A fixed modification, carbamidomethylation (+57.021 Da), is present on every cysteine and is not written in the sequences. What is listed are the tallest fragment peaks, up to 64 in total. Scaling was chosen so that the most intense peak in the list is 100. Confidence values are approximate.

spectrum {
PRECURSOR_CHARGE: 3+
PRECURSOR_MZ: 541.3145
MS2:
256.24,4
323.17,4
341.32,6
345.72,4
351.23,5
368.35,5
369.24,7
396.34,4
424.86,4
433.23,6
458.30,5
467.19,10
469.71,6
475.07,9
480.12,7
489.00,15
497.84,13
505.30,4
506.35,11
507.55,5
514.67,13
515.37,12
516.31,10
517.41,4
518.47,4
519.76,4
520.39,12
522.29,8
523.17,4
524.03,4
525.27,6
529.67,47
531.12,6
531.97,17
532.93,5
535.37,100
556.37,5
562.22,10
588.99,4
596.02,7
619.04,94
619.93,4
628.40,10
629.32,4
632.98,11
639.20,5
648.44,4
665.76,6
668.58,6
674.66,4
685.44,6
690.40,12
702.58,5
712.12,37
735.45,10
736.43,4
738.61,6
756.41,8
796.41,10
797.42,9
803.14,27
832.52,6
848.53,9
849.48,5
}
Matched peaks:
y7++	424.86
y12+++	475.07
y8++	489.00
b5-H2O+	515.37
y4+	520.39
prec-H2O+++	535.37
y10++	619.04
b6-H2O+	628.40
y5+	648.44
y11++	668.58
y12++	712.12
y6+	735.45
y6+ M+1	736.43
y7+	848.53
y7+ M+1	849.48
Ranking:
1) QASVFIQLSKPIYK, probability 0.99
Mass error: -1.4 ppm; Explained intensity: 46%; Neutral mass: 1620.922 Da

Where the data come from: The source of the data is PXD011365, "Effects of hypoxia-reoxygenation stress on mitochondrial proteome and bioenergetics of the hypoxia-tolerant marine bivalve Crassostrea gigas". The sample originates from Magallana gigas. Conditions of this sample: material: gill mitochondria; extract: phosphoprotein-enriched mitochondrial proteins. Protein cleavage by trypsin. Fragments were measured at unit resolution, so match them within 0.5 m/z.